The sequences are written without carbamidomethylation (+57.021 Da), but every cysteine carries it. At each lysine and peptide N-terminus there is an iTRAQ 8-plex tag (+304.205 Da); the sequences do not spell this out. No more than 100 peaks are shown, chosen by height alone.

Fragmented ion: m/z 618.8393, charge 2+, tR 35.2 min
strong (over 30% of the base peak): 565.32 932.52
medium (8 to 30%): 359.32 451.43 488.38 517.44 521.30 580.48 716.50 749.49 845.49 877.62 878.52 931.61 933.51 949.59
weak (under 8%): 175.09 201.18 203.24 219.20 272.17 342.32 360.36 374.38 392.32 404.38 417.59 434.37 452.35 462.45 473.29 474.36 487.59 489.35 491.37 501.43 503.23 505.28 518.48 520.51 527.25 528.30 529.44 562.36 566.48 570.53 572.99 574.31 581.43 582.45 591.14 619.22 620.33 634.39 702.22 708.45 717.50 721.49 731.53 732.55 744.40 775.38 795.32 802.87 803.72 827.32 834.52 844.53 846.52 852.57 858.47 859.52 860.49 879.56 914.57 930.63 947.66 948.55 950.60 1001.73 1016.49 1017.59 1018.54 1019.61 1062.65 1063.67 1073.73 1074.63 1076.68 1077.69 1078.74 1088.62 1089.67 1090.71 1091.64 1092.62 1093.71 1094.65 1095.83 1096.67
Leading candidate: SEVEEAIR
P(correct): 0.98
Precursor error: -1.9 ppm
Residues the ladder does not order: V3-E4
Peaks accounted for:
m/z 359.32: y3
m/z 488.38: y4
m/z 716.50: y6
m/z 845.49: y7
m/z 392.32: b1
m/z 521.30: b2
m/z 749.49: b4
m/z 878.52: b5
m/z 949.59: b6
m/z 1062.65: b7
m/z 342.32: y3-NH3
m/z 731.53: b4-H2O
m/z 931.61: b6-H2O
m/z 932.52: b6-NH3
m/z 360.36: y3 13C
m/z 717.50: y6 13C
m/z 846.52: y7 13C
m/z 879.56: b5 13C
m/z 933.51: b6-NH3 13C
m/z 950.60: b6 13C
m/z 1063.67: b7 13C

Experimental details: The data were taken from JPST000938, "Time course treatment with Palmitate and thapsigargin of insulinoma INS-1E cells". The sample under study is from Rattus rattus. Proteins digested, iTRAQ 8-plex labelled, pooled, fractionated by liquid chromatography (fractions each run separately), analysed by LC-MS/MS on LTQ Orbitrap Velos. Sample conditions: material: INS-1E insulinoma cells; strain: INS-1E. Enzymatic digestion was performed using trypsin. Fragment spectra were generated by CID and measured on LTQ Orbitrap Velos. Fragment tolerance: 0.5 m/z.